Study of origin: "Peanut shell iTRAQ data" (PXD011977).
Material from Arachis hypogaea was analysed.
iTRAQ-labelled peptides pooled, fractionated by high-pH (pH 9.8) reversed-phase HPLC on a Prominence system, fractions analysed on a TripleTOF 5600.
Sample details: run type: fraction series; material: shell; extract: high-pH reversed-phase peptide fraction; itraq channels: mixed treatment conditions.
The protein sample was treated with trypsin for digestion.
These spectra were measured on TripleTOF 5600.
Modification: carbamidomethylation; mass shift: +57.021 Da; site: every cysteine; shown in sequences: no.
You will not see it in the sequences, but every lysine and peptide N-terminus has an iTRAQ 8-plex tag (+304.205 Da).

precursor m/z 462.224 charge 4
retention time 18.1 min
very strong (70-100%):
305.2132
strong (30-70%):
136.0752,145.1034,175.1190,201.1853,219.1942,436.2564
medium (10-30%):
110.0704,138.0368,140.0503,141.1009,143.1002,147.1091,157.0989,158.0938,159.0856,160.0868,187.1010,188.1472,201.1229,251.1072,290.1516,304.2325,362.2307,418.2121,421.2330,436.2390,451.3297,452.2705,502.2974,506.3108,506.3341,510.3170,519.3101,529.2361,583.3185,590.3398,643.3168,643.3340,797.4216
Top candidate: MFVDYNEPQQDR (confident)
Mods: only the fixed ones | Elemental formula: C73[13C]7H120N21[15N]O26S | Bond coverage: 7 of 11 | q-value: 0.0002 | Measured neutral mass: 1844.867 Da
Identified fragments: 175.1190 [y1], 290.1516 [y2], 418.2121 [y3], 643.3168 [y5], 436.2564 [b1], 583.3185 [b2], 797.4216 [b4], 158.0938 [y1-NH3], 529.2361 [y4-NH3], 136.0752 [immonium Y], 305.2132 [intact tag]